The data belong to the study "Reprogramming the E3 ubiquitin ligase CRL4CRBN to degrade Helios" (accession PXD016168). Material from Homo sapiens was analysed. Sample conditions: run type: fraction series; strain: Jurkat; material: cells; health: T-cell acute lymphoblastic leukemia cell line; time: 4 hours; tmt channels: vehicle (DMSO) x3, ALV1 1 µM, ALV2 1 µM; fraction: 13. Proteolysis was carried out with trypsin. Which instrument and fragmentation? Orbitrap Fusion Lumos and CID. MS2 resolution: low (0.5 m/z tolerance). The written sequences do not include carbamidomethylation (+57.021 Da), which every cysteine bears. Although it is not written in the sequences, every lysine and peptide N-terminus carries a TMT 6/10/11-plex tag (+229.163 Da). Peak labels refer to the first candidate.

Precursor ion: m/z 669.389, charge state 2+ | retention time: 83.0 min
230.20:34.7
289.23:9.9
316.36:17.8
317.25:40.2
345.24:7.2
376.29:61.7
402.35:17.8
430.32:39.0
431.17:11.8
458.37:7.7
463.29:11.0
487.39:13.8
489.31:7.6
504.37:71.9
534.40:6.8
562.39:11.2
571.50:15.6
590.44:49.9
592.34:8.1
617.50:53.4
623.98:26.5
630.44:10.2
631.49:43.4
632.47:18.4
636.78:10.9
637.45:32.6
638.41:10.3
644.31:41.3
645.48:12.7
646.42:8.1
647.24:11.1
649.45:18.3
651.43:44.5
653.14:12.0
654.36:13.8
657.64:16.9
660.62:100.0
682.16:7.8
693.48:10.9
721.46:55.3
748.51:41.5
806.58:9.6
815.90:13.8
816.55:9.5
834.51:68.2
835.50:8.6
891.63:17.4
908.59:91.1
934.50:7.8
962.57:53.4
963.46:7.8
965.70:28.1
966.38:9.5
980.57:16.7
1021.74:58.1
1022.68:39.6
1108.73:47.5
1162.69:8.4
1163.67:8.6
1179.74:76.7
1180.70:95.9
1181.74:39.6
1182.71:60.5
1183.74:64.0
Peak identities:
289.23: a1
317.25: b1
376.29: y1
402.35: a2
430.32: b2
431.17: b2 iso1
487.39: y2-NH3
504.37: y2
562.39: a3
590.44: b3
617.50: y3
660.62: prec-H2O 2+
721.46: b4
748.51: y4
816.55: b5-H2O
834.51: b5
835.50: b5 iso1
908.59: y5
934.50: a6
962.57: b6
963.46: b6 iso1
1021.74: y6
1022.68: y6 iso1
Ranked matches: {"SICMIQK": "99%"}
Mods: only the fixed ones
Monoisotopic mass: 1336.7613 Da
Explained intensity: 49%
Backbone bonds with an ion: 6 of 6
Protein: Protein misato homolog 1 (MSTO1, Q9BUK6)
Position in protein: 176-182
Order not fixed by the main ion series: none